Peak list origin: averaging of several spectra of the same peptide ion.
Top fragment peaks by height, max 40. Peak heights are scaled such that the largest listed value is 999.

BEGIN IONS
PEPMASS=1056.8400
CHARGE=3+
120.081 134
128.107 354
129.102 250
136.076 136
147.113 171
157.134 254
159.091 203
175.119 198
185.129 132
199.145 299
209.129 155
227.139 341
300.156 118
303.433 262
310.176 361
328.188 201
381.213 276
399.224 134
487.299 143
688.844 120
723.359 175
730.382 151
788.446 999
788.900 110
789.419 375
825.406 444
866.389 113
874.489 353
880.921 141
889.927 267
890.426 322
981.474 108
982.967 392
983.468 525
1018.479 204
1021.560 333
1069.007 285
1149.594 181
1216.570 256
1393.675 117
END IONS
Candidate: M(ox)SELNEKLATAWEGFTKGDWQNEVNVR [probable]
Elemental formula: C138H210N38O46S | Explained intensity: 38% | Cleavages seen: 10 of 26 | Protein match: Formate acetyltransferase 1 (pflB, P09373) | Stretches of unproven order: M1-A9, G14-F15, T16-K17, G18-Q21, N22-E23, V24-V26
Marked peaks: 120.081 [Imm-F], 159.091 [Imm-W], 175.119 [y1], 487.299 [y4], 723.359 [y12(2+)], 730.382 [y6], 825.406 [y14(2+)], 880.921 [y15-H2O(2+)], 889.927 [y15(2+)], 890.426 [y15(2+) isotope], 982.967 [y16(2+)], 983.468 [y16(2+) isotope], 1018.479 [y17(2+)], 1069.007 [y18(2+)], 1216.570 [y10]

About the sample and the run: Origin (species): Escherichia coli. Spectra were acquired by HCD fragmentation.